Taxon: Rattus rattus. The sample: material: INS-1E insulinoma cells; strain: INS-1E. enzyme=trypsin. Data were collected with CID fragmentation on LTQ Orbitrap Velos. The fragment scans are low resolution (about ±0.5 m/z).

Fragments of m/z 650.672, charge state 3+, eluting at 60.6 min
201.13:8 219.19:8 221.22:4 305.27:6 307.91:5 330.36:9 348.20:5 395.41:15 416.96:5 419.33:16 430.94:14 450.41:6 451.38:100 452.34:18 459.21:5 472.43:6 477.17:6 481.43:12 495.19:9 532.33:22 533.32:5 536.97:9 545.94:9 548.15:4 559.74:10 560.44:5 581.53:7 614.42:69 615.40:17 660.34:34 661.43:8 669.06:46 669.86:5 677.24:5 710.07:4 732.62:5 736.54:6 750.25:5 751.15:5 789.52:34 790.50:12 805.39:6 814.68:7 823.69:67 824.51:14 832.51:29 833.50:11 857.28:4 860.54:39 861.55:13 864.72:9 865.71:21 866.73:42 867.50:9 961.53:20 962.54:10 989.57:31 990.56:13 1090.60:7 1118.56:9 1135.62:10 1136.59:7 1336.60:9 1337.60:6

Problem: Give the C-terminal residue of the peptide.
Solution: That is lysine (K).

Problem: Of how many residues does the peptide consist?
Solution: It contains 10 residues.

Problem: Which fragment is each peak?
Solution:
451.38  y1 +K(+304.21)
614.42  y2 +Y
307.91  y2 2+
832.51  y3 +W(+31.99)
416.96  y3 2+
961.53  y4 +E
481.43  y4 2+
1090.60  y5 +E
545.94  y5 2+
581.53  y6 2+ +A
710.07  y8 2+ +QE
419.33  b1 +(+304.21)-N
532.33  b2 +L
789.52  b4 +QE
395.41  b4 2+
860.54  b5 +A
430.94  b5 2+
989.57  b6 +E
495.19  b6 2+
1118.56  b7 +E
559.74  b7 2+
1336.60  b8 +W(+31.99)
669.06  b8 2+
536.97  y5-H2O 2+
452.34  y1 13C
533.32  b2 13C
615.40  y2 13C
790.50  b4 13C
833.50  y3 13C
861.55  b5 13C
962.54  y4 13C
990.56  b6 13C
1337.60  b8 13C

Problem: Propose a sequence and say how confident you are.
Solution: (+304.21)-NLQEAEEW(+31.99)YK(+304.21) [probable, 90%]

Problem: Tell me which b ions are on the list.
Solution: b1, b2, b4, b5, b6, b7 and b8.

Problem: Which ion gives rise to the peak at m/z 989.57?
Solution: m/z 989.57 is labelled b6, which refers to the first 6 residues (NLQEAE), charge 1+.